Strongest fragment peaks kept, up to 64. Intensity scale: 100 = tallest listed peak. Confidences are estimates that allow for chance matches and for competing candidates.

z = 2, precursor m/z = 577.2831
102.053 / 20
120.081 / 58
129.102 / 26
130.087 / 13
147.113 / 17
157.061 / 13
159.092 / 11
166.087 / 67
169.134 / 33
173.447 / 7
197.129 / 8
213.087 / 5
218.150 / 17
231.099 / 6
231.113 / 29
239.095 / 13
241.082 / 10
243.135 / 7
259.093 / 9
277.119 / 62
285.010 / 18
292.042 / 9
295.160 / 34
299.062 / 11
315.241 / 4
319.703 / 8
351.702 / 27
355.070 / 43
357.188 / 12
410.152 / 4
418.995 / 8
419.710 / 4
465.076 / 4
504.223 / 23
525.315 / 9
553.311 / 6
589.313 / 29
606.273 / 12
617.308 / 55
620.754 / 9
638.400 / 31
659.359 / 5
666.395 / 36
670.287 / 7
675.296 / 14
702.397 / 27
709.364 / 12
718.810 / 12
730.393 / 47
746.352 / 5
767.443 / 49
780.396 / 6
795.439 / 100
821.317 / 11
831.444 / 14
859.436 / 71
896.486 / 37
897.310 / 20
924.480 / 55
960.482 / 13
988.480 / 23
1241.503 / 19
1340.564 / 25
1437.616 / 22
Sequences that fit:
* AERM[Oxidation]ILEEF (secure, 99%)
Molecular formula: C50H80N12O17S | Monoisotopic mass: 1152.5485 Da | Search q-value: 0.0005 | Taxon: Homo sapiens | Measured neutral mass: 1152.552 Da | Order not fixed by the main ion series: A1-R3
Ion assignments: Imm-F (120.081), y1 (166.087), y2-H2O (277.119), b3 (357.188), b4 (504.223), b5-CH4SO (553.311), a5 (589.313), b5 (617.308), b6-CH4SO (666.395), a6 (702.397), b6 (730.393), b7-CH4SO (795.439), a7 (831.444), b7 (859.436), b8-CH4SO (924.480), a8 (960.482), b8 (988.480)

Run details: The sample was sourced from Homo sapiens. Protease digestion: not performed. Instrument = Orbitrap Fusion.